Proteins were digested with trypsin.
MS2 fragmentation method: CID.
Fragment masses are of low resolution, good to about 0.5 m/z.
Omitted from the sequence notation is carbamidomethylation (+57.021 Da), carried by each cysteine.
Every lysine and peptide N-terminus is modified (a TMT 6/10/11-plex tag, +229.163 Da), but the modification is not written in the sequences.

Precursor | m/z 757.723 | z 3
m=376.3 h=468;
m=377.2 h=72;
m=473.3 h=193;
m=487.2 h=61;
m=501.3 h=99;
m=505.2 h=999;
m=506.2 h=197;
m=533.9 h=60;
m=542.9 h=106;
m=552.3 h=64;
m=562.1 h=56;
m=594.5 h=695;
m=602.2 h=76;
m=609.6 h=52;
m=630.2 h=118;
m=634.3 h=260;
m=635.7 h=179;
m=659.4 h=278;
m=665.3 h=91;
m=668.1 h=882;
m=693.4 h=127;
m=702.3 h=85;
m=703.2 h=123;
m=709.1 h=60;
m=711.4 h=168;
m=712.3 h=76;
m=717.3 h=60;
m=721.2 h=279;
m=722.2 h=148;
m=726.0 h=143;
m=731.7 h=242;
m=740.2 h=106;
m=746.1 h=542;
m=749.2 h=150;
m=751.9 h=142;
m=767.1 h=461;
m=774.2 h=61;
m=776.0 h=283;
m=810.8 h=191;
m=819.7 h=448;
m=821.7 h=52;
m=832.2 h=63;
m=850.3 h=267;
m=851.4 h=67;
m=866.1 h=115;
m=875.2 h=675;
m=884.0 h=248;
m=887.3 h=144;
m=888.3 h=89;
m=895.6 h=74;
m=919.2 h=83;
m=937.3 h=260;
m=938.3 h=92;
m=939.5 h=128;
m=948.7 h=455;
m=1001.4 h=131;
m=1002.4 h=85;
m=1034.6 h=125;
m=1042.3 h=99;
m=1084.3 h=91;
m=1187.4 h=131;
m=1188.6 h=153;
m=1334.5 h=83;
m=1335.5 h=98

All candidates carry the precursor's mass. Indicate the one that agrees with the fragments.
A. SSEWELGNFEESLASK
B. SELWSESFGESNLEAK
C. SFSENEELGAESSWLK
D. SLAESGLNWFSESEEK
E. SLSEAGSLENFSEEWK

(D)
The number of matched b and y ions is 3 for A, 2 for B, 1 for C, 19 for D and 5 for E.

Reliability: firm
Interpreted peaks:
y1 376.3
y2 505.2
y3 634.3
y4 721.2
y5 850.3
y6 937.3
y7 1084.3
y7^2+ 542.9
y8^2+ 635.7
y10^2+ 749.2
y12^2+ 821.7
b4 630.2
b5 717.3
b6 774.2
b7 887.3
b8 1001.4
b9 1187.4
b9^2+ 594.5
b10 1334.5
b10^2+ 668.1
b11^2+ 711.4
b12^2+ 776.0
b13^2+ 819.7
b14^2+ 884.0
b15^2+ 948.7
y2-18 487.2
y5-18 832.2
b11-18^2+ 702.3
b12-18^2+ 767.1
b14-18^2+ 875.2
b15-18^2+ 939.5
a3 473.3
a4 602.2
b3 or b8^2+ 501.3
parent-18^3+ 751.9
y1 isotope 377.2
y2 isotope 506.2
y4 isotope 722.2
y5 isotope 851.4
b7 isotope 888.3
y6 isotope 938.3
b8 isotope 1002.4